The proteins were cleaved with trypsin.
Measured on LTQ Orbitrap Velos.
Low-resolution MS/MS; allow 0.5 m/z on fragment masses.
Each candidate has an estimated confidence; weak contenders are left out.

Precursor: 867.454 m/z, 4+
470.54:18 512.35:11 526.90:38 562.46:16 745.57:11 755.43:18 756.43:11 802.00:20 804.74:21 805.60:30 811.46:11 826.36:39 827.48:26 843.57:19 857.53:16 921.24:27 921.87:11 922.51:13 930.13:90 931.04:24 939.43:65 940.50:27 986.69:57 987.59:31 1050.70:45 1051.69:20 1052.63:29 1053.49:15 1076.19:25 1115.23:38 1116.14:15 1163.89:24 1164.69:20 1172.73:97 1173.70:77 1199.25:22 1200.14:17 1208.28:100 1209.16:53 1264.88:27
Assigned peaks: b5+ at 512.35, b11++ at 526.90, b12++ at 562.46, y13++ at 745.57, b8+ at 755.43, b8+ 13C at 756.43, y14++ at 802.00, b16++ at 804.74, b9+ at 826.36, b9+ 13C at 827.48, y22+++ at 843.57, b10-NH3+ at 922.51, y16++ at 930.13, b10+ at 939.43, b10+ 13C at 940.50, y17++ at 986.69, y18++ at 1050.70, b11+ at 1052.63, b11+ 13C at 1053.49, y30+++ at 1076.19, y19++ at 1115.23, y20++ at 1172.73, y21-H2O++ at 1199.25, y21++ at 1208.28, y22++ at 1264.88
Possible identities:
1. LQAQASGVALLADEQLQQLEASLQALTDEEKR: highly likely
Modifications: none
Calculated monoisotopic mass: 3465.7951 Da
Cleavages seen: 13 of 31
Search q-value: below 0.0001
Order not fixed by the main ion series: L1-Q2, A3-A5, S6-V8, E20-R32